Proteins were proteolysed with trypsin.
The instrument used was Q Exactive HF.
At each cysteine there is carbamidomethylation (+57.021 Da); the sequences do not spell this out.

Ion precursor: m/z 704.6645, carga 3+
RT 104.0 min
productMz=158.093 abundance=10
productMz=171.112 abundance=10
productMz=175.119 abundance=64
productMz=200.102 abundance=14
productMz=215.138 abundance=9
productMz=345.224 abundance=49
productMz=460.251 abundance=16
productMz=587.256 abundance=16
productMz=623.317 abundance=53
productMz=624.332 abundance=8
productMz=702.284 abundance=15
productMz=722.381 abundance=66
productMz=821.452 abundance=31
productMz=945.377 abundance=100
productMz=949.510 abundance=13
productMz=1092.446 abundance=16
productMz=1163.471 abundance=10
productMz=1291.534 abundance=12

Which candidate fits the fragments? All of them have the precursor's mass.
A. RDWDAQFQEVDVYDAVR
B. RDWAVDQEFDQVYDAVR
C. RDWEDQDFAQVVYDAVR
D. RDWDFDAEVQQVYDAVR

Option C: RDWEDQDFAQVVYDAVR. Totals of matched b and y ions: 5 for A, 5 for B, 13 for C and 5 for D.

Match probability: 99%
Peak identities:
* 158.093 = y1-17
* 171.112 = int AV
* 175.119 = y1
* 200.102 = int AQ
* 345.224 = y3
* 460.251 = y4
* 587.256 = b4
* 623.317 = y5
* 702.284 = b5
* 722.381 = y6
* 821.452 = y7
* 945.377 = b7
* 949.510 = y8
* 1092.446 = b8
* 1163.471 = b9
* 1291.534 = b10